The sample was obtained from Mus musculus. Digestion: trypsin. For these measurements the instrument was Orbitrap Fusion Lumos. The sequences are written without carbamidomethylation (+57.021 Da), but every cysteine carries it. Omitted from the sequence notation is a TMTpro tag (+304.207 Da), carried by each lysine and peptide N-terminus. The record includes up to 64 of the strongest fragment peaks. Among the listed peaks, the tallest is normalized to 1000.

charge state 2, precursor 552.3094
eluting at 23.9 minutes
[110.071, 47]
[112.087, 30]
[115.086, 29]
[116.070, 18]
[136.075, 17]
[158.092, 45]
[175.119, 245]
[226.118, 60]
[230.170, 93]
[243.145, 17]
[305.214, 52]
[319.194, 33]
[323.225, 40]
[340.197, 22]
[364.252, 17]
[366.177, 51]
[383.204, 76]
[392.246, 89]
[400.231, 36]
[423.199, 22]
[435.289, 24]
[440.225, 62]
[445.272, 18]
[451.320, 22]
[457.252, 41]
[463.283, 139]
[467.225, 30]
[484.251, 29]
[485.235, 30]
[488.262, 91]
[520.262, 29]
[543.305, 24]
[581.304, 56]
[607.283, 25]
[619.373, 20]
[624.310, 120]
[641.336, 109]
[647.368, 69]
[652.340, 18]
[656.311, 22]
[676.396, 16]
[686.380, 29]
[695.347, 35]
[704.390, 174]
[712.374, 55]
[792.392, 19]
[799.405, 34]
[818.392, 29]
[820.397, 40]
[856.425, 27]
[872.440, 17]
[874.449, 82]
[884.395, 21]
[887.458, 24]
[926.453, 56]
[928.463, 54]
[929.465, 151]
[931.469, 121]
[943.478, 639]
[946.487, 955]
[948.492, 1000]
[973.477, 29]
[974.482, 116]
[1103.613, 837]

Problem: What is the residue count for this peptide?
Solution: Number of residues: 8.

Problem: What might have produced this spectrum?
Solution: SAPSGPQR
Estimated probability: 0.99

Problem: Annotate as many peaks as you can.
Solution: y1 (175.119) | y3 (400.231) | y4 (457.252) | y6 (641.336) | y7 (712.374) | b1 (392.246) | b2 (463.283) | b4 (647.368) | b5 (704.390) | y1-NH3 (158.092) | y3-NH3 (383.204) | y4-NH3 (440.225) | y6-NH3 (624.310) | y7-NH3 (695.347) | b2-H2O (445.272) | b5-H2O (686.380) | a1 (364.252) | a2 (435.289) | a4 (619.373) | a5 (676.396) | precursor-H2O^2 (543.305) | precursor (1103.613) | internal PSGPQ (467.225) | imm R-NH3 (112.087) | tag ion (305.214)

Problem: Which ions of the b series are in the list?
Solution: b1, b2, b4 and b5.

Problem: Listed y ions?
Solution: y1, y3, y4, y6 and y7.

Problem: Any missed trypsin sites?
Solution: No, none.

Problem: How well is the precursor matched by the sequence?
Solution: The deviation from the calculated m/z of 552.3101 is -1.2 ppm.